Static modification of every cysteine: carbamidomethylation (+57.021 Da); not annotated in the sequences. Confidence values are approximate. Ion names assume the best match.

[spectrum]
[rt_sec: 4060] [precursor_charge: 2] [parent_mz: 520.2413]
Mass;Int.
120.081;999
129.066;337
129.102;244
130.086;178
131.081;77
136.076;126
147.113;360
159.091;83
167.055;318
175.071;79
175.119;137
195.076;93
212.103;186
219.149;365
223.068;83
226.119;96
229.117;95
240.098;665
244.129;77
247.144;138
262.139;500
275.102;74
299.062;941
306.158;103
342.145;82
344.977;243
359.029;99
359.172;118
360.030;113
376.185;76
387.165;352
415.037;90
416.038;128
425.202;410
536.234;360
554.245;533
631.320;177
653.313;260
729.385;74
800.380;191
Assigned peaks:
147.113 y1 +K
262.139 y2 +D
425.202 y3 +Y
554.245 y4 +E
653.313 y5 +V
800.380 y6 +F
240.098 b2 +(pyro)-QQ
387.165 b3 +F
129.102 y1-H2O
130.086 y1-NH3
244.129 y2-H2O
536.234 y4-H2O
223.068 b2-NH3
212.103 a2
359.172 a3
219.149 int FV-CO
229.117 int VE
247.144 int FV
376.185 int FVE
120.081 Imm-F
136.076 Imm-Y
Likeliest peptide: (pyro)-QQFVEYDK
ID confidence: 0.99
Competing matches: -
Formula: C48H66N10O16; Error: +2.1 ppm; Neutral mass: 1038.468 Da

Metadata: The sample analysed here came from Homo sapiens. Sample conditions: strain: HEK 293 Jump In T-REx; material: cells; genotype: overexpression of strep-HA-tagged SLC15A3; treatment: doxycycline induction; dose: 1 µg/mL doxycycline; time: 24 h induction; medium: high-glucose DMEM with 10% FBS; extract: StrepTactin affinity purification. The proteins were cleaved with trypsin. Measured on Q Exactive (HCD).